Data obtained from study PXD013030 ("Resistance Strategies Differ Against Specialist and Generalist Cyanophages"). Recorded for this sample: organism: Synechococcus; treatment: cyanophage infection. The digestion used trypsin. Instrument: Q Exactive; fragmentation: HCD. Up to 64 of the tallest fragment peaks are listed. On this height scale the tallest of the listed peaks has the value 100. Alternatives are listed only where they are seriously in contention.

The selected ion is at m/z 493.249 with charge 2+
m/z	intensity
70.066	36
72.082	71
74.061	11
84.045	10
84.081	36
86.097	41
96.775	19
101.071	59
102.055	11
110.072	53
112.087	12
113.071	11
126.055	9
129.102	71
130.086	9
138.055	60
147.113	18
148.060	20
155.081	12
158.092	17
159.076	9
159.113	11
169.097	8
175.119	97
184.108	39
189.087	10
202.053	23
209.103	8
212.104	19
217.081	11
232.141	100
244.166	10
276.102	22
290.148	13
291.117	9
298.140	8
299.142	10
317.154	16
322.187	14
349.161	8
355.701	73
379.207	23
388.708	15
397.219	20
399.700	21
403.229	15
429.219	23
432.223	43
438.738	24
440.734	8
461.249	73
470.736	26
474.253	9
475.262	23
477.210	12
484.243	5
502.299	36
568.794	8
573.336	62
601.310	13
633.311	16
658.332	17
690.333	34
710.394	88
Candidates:
* [Carbamidomethyl]-AM[Oxidation]HAVIDR (confidence 90%)
Formula: C40H68N14O13S; Monoisotopic mass: 984.4811 Da; Intensity explained: 47%; Bond coverage: 7 of 7; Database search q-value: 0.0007; Precursor neutral mass: 984.483 Da; Residues the ladder does not order: none
Marked peaks:
70.066	36	?
72.082	71	immonium V
74.061	11	?
84.045	10	?
84.081	36	?
86.097	41	immonium L/I
96.775	19	?
101.071	59	a1+
102.055	11	?
110.072	53	immonium H
112.087	12	immonium R-NH3
113.071	11	?
126.055	9	?
129.102	71	?
130.086	9	?
138.055	60	?
147.113	18	?
148.060	20	?
155.081	12	?
158.092	17	y1-NH3+
159.076	9	?
159.113	11	?
169.097	8	?
175.119	97	y1+
184.108	39	?
189.087	10	?
202.053	23	?
209.103	8	?
212.104	19	b2-CH4SO+
217.081	11	?
232.141	100	?
244.166	10	?
276.102	22	b2+
290.148	13	y2+
291.117	9	?
298.140	8	?
299.142	10	?
317.154	16	?
322.187	14	?
349.161	8	b3-CH4SO+
355.701	73	y6++
379.207	23	?
388.708	15	?
397.219	20	y7-CH4SO++
399.700	21	?
403.229	15	y3+
429.219	23	y7++
432.223	43	?
438.738	24	?
440.734	8	?
461.249	73	p-CH4SO++
470.736	26	?
474.253	9	?
475.262	23	?
477.210	12	?
484.243	5	p-H2O++
502.299	36	y4+
568.794	8	?
573.336	62	y5+
601.310	13	?
633.311	16	?
658.332	17	?
690.333	34	?
710.394	88	y6+